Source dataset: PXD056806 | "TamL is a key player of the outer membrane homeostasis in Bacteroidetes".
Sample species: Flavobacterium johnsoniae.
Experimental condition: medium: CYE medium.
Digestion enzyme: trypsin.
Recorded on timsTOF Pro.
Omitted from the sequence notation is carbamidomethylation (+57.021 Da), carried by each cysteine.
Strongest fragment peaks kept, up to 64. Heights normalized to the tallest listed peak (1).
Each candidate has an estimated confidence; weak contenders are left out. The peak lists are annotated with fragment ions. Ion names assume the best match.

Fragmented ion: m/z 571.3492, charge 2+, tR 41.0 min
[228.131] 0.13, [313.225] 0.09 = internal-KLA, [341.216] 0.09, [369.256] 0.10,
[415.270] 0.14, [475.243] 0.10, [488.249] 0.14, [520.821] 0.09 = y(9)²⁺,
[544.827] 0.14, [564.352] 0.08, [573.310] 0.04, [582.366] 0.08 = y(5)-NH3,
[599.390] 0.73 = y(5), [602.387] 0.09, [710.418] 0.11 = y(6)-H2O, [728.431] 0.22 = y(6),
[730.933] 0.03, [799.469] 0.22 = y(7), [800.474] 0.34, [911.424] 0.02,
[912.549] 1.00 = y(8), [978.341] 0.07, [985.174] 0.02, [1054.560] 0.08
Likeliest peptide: TKLAEPLTLR (confident, 99%)
Modifications: none
Calculated monoisotopic mass: 1140.6867 Da
Precursor mass error: -2.5 ppm
Cleavages seen: 5 of 9
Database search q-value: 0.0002
Protein match: Iron complex outermembrane recepter protein (SAMN05444388_101631, A0A1M5H058)
Position in protein: 489-498
Observed mass: 1140.684 Da
Residues the ladder does not order: P6-R10